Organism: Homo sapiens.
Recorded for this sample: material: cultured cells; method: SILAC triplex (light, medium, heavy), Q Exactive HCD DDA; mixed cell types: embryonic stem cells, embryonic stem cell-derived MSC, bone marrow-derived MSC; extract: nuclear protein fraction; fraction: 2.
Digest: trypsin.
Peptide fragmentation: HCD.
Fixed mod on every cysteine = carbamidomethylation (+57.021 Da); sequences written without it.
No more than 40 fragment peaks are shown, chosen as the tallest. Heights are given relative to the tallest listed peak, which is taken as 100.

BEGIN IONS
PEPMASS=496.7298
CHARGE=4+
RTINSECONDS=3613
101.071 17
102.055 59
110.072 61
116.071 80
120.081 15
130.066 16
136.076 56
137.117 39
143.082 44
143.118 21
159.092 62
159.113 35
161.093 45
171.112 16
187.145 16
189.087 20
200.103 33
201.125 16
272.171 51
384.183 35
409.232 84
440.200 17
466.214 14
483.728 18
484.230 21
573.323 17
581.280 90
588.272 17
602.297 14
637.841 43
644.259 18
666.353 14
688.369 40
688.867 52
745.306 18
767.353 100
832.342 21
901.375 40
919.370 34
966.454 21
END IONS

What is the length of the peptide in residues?
Number of residues: 18.

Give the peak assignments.
272.17 y2, 409.23 y3, 581.28 y5, 767.35 y6, 384.18 y6^2+, 966.45 y8, 483.73 y8^2+, 466.21 y12^3+, 189.09 b2, 588.27 b6, 832.34 b8, 919.37 b9, 901.38 b9-H2O, 161.09 a2, 143.12 int VA-CO, 171.11 int VA, 200.10 int AQ, 101.07 Imm-Q, 102.06 Imm-E, 110.07 Imm-H, 159.09 Imm-W, 484.23 y8^2+ 13C

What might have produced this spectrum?
#1 STGRGEEDSVAQWGDHPR - 0.99